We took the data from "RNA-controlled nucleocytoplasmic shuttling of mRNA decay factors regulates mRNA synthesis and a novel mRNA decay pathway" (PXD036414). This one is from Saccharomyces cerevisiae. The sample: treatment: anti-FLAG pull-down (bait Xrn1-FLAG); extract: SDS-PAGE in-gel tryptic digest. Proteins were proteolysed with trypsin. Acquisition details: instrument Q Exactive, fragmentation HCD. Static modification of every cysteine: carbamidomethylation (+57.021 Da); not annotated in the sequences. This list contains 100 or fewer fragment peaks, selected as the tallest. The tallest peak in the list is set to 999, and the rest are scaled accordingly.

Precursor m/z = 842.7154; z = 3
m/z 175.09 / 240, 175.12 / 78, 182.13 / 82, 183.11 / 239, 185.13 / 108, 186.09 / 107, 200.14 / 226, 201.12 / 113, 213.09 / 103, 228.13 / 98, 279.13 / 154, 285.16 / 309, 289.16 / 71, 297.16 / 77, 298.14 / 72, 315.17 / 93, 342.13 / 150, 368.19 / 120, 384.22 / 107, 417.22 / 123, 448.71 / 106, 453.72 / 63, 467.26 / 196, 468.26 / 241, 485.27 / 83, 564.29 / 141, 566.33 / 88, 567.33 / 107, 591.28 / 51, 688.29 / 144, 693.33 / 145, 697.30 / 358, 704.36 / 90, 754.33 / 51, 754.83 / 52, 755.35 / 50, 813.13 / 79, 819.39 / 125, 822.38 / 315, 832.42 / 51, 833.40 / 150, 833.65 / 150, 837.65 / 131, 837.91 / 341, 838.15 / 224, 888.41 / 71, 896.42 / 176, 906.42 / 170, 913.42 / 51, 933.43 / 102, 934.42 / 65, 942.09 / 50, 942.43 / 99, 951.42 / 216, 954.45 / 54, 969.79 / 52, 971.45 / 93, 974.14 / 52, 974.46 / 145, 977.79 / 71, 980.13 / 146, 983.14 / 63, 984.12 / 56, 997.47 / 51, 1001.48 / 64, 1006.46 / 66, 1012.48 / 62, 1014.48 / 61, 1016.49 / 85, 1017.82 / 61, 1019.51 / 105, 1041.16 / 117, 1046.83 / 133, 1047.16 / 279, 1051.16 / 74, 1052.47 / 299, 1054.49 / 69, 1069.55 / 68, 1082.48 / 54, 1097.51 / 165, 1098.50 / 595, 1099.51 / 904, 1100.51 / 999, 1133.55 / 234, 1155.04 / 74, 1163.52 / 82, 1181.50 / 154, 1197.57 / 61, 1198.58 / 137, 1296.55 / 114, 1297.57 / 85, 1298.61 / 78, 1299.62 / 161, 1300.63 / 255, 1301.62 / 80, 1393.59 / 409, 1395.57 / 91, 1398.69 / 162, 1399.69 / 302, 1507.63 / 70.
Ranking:
1. SLKM[Oxidation]DLDSINPDETEEEFQNR, probability 99%
Modifications: oxidation on M4 | Molecular formula: C104H164N28O43S | Precursor error: +0.6 ppm | Bonds covered: 17 of 20 | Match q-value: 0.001 | Measured neutral mass: 2525.124 Da | Termini: one end was not made by the enzyme
Matched peaks: 175.12 (y1) | 183.11 (b2-H2O) | 201.12 (b2) | 289.16 (y2) | 297.16 (int(SIN-H2O)) | 315.17 (int(SIN)) | 342.13 (int(PDE)) | 417.22 (y3) | 453.72 (b8²⁺) | 564.29 (y4) | 591.28 (b5) | 688.29 (y11-H2O²⁺) | 693.33 (y5) | 697.30 (y11²⁺) | 704.36 (b6) | 754.33 (y12²⁺) | 754.83 (y12²⁺ iso1) | 819.39 (b7) | 822.38 (y6) | 888.41 (b8-H2O) | 906.42 (b8) | 951.42 (y7) | 1001.48 (b9-H2O) | 1019.51 (b9) | 1052.47 (y8) | 1069.55 (b10-CH4SO) | 1133.55 (b10) | 1163.52 (y19²⁺) | 1181.50 (y9) | 1296.55 (y10) | 1393.59 (y11) | 1507.63 (y12)